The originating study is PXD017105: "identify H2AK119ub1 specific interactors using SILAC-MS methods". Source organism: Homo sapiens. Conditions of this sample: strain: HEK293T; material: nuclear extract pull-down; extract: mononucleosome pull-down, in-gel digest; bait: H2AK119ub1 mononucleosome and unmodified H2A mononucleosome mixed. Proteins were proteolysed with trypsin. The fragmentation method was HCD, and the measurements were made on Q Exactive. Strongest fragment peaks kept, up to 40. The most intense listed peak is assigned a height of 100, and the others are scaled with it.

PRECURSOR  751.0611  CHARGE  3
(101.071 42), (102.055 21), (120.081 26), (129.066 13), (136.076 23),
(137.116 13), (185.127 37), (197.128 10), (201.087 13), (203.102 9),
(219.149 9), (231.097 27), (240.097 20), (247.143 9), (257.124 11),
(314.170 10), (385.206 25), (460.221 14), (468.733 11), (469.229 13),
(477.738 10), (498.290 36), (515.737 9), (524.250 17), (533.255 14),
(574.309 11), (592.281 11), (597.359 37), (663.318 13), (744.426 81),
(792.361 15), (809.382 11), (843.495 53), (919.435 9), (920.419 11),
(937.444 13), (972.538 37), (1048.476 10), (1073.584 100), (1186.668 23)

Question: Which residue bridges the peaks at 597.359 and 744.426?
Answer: The gap is 147.067, which matches phenylalanine (F), residue mass 147.068.

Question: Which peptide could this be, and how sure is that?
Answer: QNK[+8.0142]TEAEQQITEVFVLAER[+10.0083] (secure)

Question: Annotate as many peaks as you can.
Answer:
185.127	y1
314.170	y2
385.206	y3
498.290	y4
597.359	y5
744.426	y6
843.495	y7
972.538	y8
1073.584	y9
1186.668	y10
809.382	b7
937.444	b8
469.229	b8++
533.255	b9++
592.281	b5-NH3
663.318	b6-NH3
792.361	b7-NH3
919.435	b8-H2O
920.419	b8-NH3
460.221	b8-H2O++
1048.476	b9-NH3
524.250	b9-H2O++
101.071	a1
201.087	int. EA
203.102	int. TE-CO
219.149	int. VF-CO
231.097	int. TE
247.143	int. VF
257.124	int. QQ
102.055	E immonium
120.081	F immonium